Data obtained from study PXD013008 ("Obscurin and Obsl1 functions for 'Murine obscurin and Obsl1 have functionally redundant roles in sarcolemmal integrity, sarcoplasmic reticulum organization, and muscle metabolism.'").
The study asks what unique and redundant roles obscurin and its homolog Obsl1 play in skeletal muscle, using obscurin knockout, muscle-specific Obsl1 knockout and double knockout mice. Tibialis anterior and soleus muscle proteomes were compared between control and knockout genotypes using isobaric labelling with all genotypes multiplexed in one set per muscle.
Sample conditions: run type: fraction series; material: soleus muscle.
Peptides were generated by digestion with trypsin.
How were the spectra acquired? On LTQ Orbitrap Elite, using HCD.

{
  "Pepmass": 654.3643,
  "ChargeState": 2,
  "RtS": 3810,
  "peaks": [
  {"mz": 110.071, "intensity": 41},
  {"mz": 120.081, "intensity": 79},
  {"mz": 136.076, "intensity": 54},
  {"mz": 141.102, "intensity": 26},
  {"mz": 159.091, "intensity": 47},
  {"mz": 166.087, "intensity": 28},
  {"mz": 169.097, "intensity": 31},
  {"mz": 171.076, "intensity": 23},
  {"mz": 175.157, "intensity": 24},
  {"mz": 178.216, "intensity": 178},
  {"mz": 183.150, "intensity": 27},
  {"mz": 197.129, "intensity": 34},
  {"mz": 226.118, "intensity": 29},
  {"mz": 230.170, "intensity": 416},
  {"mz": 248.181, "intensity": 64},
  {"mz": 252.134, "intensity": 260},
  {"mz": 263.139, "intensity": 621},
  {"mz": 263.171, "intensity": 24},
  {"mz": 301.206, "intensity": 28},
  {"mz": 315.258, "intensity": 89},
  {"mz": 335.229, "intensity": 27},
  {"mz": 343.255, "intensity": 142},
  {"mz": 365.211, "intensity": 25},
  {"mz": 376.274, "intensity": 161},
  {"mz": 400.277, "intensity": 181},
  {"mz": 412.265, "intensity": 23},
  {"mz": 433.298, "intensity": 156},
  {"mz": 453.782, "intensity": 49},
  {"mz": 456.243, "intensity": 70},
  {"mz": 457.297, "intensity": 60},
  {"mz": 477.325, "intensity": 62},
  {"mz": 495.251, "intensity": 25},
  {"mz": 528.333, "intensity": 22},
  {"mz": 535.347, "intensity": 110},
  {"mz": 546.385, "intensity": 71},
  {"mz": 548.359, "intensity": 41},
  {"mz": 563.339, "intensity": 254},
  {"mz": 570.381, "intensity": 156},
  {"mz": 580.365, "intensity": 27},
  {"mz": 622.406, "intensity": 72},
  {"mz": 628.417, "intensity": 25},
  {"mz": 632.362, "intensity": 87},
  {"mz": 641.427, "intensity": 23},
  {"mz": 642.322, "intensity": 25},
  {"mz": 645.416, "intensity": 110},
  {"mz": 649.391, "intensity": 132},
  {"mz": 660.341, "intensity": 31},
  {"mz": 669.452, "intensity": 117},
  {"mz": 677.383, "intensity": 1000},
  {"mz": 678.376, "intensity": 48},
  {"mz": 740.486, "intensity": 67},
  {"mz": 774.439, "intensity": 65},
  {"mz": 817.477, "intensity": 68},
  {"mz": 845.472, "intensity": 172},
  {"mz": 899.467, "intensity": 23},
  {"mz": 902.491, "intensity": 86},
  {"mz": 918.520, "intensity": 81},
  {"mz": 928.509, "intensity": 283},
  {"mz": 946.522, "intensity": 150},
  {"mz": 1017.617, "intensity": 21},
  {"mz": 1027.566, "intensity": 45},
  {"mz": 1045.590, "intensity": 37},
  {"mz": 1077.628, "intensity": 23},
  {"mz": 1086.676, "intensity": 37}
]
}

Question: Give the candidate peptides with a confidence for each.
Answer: (+229.16)-IGYNPATVPF (almost certain, 99%)

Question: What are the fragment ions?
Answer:
120.08 immonium F
136.08 immonium Y
141.10 internal PA-CO
166.09 y1
169.10 internal PA
197.13 internal VP
230.17 cleaved tag
263.14 y2
315.26 a1
343.26 b1
400.28 b2
535.35 a3
563.34 b3
649.39 a4
677.38 b4
774.44 b5
817.48 a6
845.47 b6
918.52 a7
928.51 b7-H2O
946.52 b7
1045.59 b8

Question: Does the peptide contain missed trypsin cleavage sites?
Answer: None were missed.

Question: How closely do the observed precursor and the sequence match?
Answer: The calculated m/z equals 654.3635; accordingly, the error equals +1.2 ppm.

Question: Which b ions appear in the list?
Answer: b1, b2, b3, b4, b5, b6, b7 and b8.

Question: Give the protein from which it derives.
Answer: Elongation factor 1-alpha 2 (Eef1a2, P62631), residues 181 to 190.